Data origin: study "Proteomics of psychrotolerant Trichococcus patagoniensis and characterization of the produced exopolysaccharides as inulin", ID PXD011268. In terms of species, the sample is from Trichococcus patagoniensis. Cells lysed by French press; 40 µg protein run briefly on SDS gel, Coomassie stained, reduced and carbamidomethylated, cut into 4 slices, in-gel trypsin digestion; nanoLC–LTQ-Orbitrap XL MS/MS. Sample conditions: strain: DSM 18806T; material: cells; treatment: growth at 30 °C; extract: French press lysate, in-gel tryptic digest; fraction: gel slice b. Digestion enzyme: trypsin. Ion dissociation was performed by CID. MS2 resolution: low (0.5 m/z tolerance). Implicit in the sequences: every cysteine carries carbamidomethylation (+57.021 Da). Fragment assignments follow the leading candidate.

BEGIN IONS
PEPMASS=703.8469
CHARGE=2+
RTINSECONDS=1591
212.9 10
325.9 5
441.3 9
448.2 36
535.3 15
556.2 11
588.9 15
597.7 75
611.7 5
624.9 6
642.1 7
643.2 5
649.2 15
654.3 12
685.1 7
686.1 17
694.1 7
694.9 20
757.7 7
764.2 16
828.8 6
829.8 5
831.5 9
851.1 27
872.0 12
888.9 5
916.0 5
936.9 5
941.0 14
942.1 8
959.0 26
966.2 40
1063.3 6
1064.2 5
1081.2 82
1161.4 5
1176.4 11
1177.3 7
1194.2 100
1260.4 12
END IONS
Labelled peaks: 448.2 (y4) | 535.3 (y5) | 649.2 (y6) | 764.2 (y7) | 851.1 (y8) | 966.2 (y9) | 1081.2 (y10) | 1194.2 (y11) | 597.7 (y11^2+) | 654.3 (y12^2+) | 212.9 (b2) | 325.9 (b3) | 441.3 (b4) | 556.2 (b5) | 872.0 (b8) | 959.0 (b9) | 1260.4 (b12) | 1063.3 (y10-H2O) | 1176.4 (y11-H2O) | 588.9 (y11-H2O^2+) | 694.9 (prec-H2O^2+)
Putative peptide: VLLDDSDNSPGFK
Confidence: 0.99
Monoisotopic mass: 1405.6725 Da | Matched intensity: 81% | Species: Trichococcus patagoniensis | Stretches of unproven order: P10-F12